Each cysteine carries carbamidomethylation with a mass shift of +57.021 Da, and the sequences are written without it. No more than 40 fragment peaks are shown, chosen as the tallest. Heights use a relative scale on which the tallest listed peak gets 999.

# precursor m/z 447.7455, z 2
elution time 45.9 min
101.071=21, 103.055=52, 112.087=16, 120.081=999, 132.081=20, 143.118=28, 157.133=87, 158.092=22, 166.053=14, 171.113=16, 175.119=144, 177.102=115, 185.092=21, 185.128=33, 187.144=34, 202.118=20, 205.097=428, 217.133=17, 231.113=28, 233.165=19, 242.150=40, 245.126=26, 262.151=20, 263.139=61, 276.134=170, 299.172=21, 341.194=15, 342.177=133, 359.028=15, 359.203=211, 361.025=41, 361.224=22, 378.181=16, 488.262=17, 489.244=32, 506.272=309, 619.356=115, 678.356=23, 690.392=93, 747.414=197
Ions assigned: imm(R-NH3) 112.087, imm(F) 120.081, int(AI-CO) 157.133, y1-NH3 158.092, y1 175.119, a2 177.102, int(PS) 185.092, int(AI) 185.128, b2 205.097, int(GAI) 242.150, y2-NH3 245.126, y2 262.151, b3 276.134, y3-H2O 341.194, y3-NH3 342.177, y3 359.203, y4-H2O 488.262, y4-NH3 489.244, y4 506.272, y5 619.356, y6 690.392, y7 747.414
ID: FGAIFPSR
Est. probability: 0.99
Also possible: none
Modified residues: none | Formula: C43H63N11O10 | Theoretical neutral mass: 893.4759 Da | Explained intensity: 87% | Bonds covered: 7 of 7 | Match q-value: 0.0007 | From protein: Phycobiliprotein ApcE (apcE, P28035) | Protein positions: 464-471 | Species: Synechococcus sp. | Measured neutral mass: 893.476 Da | Peptide ends: one end was not made by the enzyme

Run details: Sampled organism(s): Synechococcus elongatus PCC 7942 = FACHB-805. Experimental condition: strain: PCC 7942; material: isolated thylakoid membranes; genotype: wild type; medium: BG11; treatment: growth light (40 µmol photons m-2 s-1); time: 14 days. For digestion, trypsin was used. Instrument used: Q Exactive.